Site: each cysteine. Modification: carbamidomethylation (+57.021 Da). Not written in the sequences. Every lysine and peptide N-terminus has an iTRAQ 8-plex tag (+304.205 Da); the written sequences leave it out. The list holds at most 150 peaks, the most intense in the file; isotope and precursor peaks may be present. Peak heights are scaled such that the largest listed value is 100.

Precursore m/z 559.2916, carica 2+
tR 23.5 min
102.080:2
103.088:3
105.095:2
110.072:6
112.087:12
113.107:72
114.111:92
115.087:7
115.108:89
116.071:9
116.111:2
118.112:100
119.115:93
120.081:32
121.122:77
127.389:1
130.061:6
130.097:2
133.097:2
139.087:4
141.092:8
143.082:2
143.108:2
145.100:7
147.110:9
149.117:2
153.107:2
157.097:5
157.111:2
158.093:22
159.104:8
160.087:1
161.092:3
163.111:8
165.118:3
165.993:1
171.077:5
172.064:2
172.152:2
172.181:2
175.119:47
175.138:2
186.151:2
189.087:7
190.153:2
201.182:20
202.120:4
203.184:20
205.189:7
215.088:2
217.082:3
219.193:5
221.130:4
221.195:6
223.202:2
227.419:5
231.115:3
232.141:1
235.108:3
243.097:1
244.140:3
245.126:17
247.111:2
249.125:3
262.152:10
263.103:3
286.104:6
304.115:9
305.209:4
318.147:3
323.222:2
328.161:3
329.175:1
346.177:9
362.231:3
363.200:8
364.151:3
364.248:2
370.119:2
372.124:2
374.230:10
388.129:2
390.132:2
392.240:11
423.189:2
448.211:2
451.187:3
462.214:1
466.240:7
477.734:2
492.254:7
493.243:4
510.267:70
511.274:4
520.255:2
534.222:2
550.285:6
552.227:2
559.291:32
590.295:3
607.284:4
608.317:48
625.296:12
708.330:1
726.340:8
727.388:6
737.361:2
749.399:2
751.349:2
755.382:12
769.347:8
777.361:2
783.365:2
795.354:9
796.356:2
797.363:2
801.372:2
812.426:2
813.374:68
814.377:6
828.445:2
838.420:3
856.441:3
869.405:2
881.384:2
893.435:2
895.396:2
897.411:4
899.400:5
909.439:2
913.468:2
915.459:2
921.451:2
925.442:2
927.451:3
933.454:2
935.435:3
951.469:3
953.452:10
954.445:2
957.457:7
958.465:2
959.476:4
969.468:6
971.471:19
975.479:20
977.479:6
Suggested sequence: STDFTSR
P(correct): 0.99
Share of listed intensity explained: 62%; Bonds covered: 6 of 6; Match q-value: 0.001; Precursor neutral mass: 1116.569 Da; Order not fixed by the main ion series: none
Annotated peaks: imm(R-17) at 112.087, reporter at 113.107, reporter at 114.111, reporter at 115.108, reporter at 116.111, reporter at 118.112, reporter at 119.115, reporter at 121.122, y1-17 at 158.093, y1 at 175.119, y2-18 at 244.140, y2-17 at 245.126, y2 at 262.152, y3-17 at 346.177, y3 at 363.200, TDF internal at 364.151, a1 at 364.248, b1 at 392.240, y4-18 at 492.254, y4-17 at 493.243, y4 at 510.267, y4 iso1 at 511.274, parent-18(2+) at 550.285, parent(2+) at 559.291, y5-18 at 607.284, b3 at 608.317, y5 at 625.296, y6-18 at 708.330, y6 at 726.340, a4 at 727.388, b4 at 755.382, a5 at 828.445, b5-18 at 838.420, b5 at 856.441, b6-18 at 925.442

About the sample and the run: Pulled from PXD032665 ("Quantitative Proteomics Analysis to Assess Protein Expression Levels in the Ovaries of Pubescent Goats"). The sample analysed here came from Capra hircus. Sample conditions: strain: Anhui white goat; material: ovary; itraq mix: prepubertal and pubertal ovaries. Digest: trypsin. Data acquired on Q Exactive HF.